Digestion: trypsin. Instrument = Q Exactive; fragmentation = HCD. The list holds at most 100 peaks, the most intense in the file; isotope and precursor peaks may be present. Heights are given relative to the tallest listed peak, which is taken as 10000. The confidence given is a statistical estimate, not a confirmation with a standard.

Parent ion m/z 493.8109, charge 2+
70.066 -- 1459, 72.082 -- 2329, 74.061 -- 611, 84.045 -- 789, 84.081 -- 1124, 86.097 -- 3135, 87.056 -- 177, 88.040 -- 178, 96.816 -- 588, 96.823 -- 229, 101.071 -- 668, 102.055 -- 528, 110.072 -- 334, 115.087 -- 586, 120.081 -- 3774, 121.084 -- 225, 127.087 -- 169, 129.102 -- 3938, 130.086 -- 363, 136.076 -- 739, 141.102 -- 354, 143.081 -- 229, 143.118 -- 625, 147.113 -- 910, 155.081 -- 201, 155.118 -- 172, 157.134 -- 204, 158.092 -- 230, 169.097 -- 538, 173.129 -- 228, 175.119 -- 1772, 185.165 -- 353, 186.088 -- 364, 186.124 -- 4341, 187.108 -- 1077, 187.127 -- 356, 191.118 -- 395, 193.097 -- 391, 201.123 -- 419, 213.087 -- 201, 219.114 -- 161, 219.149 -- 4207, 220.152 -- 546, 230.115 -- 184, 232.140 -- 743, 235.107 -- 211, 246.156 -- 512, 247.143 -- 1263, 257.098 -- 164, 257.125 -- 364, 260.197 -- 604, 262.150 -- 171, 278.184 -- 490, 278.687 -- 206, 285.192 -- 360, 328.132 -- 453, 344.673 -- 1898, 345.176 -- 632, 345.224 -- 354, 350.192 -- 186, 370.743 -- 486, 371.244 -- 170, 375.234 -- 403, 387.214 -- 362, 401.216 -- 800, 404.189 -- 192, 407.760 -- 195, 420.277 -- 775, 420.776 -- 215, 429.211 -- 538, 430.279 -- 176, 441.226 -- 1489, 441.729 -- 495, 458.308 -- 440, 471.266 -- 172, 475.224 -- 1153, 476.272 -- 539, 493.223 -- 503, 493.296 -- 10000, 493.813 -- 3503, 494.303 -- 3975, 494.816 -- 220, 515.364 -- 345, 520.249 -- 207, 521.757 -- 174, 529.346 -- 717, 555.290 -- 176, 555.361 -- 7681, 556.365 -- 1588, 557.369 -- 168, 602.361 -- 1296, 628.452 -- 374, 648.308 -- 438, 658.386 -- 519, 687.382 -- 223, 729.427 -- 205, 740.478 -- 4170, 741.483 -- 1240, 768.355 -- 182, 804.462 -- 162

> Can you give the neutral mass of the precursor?
985.607 Da, found by subtracting 1.00728 from the m/z and multiplying the difference by 2.

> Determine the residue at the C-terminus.
R = arginine.

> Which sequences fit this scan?
FVGKPLVAR (99%)

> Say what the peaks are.
  70.07 P immonium
  72.08 V immonium
  84.08 K-NH3 immonium
  86.10 L/I immonium
  120.08 F immonium
  121.08 F immonium isotope
  158.09 y1-NH3+
  175.12 y1+
  186.12 internal GK
  187.13 internal GK isotope
  219.15 a2+
  220.15 a2+ isotope
  246.16 y2+
  247.14 b2+
  278.18 y5++
  278.69 y5++ isotope
  285.19 internal VGK
  345.22 y3+
  370.74 y7++
  371.24 y7++ isotope
  420.28 y8++
  420.78 y8++ isotope
  458.31 y4+
  493.81 prec++
  555.36 y5+
  556.37 y5+ isotope
  557.37 y5+ 2nd isotope
  740.48 y7+
  741.48 y7+ isotope
Further peaks fit a co-eluting peptide: YRAEQTQGGLISR (3+), giving y2+ 262.15, y3+ 375.23, b4+ 520.25, y6+ 602.36, b5+ 648.31